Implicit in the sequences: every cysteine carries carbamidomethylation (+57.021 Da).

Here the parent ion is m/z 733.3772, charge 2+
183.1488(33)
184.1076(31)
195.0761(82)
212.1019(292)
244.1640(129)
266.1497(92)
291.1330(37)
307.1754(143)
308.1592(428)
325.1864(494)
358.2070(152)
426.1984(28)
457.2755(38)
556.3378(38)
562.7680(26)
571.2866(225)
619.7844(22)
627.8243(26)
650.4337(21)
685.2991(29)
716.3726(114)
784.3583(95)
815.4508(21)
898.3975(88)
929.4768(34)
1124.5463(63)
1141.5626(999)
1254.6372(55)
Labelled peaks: a2 = 184.11, b2-NH3 = 195.08, b2 = 212.10, y2 = 244.16, b3-H2O = 307.18, b3-NH3 = 308.16, b3 = 325.19, y3 = 358.21, int(PDNV) = 426.20, y4 = 457.28, y5 = 556.34, y10-NH3++ = 562.77, y10++ = 571.29, y11++ = 627.82, int(PDNVCV) = 685.30, y6 = 716.37, y7 = 815.45, y8 = 929.48, y10-NH3 = 1124.55, y10 = 1141.56, y11 = 1254.64
Rank 1: NPLPDNVCVVNPK, confident, 99%
Precursor error: +0.2 ppm
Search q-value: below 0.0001
Stretches of unproven order: N1-P2, P4-D5, P12-K13

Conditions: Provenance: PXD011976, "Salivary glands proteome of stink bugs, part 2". Species of origin: Nezara viridula. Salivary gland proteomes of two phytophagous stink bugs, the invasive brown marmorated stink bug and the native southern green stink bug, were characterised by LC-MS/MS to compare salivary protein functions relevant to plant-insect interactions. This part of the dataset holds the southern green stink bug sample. Protein digestion was performed with trypsin. MS/MS acquired on Q Exactive Plus.